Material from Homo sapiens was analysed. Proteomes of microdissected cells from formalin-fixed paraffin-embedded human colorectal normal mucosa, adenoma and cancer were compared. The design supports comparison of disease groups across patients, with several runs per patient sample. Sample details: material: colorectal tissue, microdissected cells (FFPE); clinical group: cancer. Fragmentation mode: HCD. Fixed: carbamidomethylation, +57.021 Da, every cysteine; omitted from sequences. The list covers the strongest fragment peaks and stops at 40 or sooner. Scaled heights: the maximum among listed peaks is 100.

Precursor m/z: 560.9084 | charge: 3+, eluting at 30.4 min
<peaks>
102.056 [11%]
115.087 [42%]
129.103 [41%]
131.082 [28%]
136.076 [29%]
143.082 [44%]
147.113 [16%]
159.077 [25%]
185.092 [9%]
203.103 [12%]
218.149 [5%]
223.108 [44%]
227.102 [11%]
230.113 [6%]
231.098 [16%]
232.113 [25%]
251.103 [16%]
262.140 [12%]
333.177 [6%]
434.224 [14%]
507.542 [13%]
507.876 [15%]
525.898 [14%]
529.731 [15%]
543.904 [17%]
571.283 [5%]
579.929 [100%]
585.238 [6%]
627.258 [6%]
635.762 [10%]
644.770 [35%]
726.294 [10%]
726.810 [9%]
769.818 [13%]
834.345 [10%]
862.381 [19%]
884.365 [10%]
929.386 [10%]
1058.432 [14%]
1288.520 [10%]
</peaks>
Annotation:
262.14	y2+
333.18	y3+
434.22	y4+
571.28	y5+
929.39	y8+
1058.43	y9+
529.73	y9++
1288.52	y11+
644.77	y11++
726.29	y12++
769.82	y13++
143.08	b2+
230.11	b3+
585.24	y10-H2O++
635.76	y11-H2O++
115.09	a2+
102.06	E immonium
136.08	Y immonium
Assignment: AASYTEEDENHTAKD [near certain]
PTMs: none; Chemical formula: C68H101N19O31; Theoretical neutral mass: 1679.6911 Da; Error: +7.3 ppm; Explained intensity: 39%; Bonds covered: 9 of 14; Protein: Desmoglein-2 (DSG2, Q14126); Protein positions: 780-794